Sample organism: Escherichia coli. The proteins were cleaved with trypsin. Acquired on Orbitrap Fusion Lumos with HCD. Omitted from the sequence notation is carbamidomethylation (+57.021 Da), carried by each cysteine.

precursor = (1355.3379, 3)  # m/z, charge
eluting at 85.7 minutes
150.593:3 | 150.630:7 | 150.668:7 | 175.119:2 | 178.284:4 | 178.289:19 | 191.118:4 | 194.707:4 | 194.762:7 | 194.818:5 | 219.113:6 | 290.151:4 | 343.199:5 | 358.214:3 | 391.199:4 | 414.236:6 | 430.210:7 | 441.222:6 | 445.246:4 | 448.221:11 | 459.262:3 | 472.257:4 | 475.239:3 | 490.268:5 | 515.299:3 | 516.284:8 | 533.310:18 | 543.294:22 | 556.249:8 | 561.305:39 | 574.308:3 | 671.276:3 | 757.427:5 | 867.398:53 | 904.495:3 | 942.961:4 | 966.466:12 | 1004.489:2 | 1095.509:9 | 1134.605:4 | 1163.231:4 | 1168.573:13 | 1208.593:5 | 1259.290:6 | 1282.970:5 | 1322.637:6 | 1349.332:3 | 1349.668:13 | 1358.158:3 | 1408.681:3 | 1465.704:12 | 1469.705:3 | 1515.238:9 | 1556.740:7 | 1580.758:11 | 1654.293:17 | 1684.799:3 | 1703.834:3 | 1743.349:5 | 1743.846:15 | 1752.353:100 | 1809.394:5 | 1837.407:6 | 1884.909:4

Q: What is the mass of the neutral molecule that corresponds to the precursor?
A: Using (m/z − 1.00728) × 3, the mass is 4062.992 Da.

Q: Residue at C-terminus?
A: R (arginine).

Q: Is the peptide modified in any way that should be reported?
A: None to report.

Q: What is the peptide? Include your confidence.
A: AFATGLPVFMVNTNTWQTSLSLQSFNLEVPVDDHER
Estimated probability: 0.99

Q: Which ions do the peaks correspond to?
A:
  1752.353 y30++
  867.398 y7
  561.305 b6
  543.294 b6-H2O
  533.310 a6
  1654.293 y28++
  1743.846 y30-NH3++
  1349.668 p-H2O+++ isotope
  1465.704 y25++
  966.466 y8
  448.221 b5
  1580.758 y27++
  1095.509 y9
  1515.238 y26++
  556.249 y4
  1556.740 y13
  430.210 b5-H2O
  441.222 y3
  1322.637 y11
  1837.407 y32++
  219.113 b2
  757.427 b8
  343.199 ATGL internal
  1743.349 y30-H2O++
  1208.593 y10
  191.118 a2
  942.961 y16++
  1884.909 y16
  391.199 b4
  1134.605 b11
  290.151 b3
  1358.158 y23++
  1349.332 p-H2O+++
  1469.705 y12
  574.308 PVFMV internal
  1684.799 y14
  904.495 b9
  1408.681 y24++
  671.276 y5
  1703.834 y29++
  475.239 PVFM internal
  175.119 y1

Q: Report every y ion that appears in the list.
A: y1, y3, y4, y5, y7, y8, y9, y10, y11, y12, y13, y14, y16, y23, y24, y25, y26, y27, y28, y29, y30 and y32.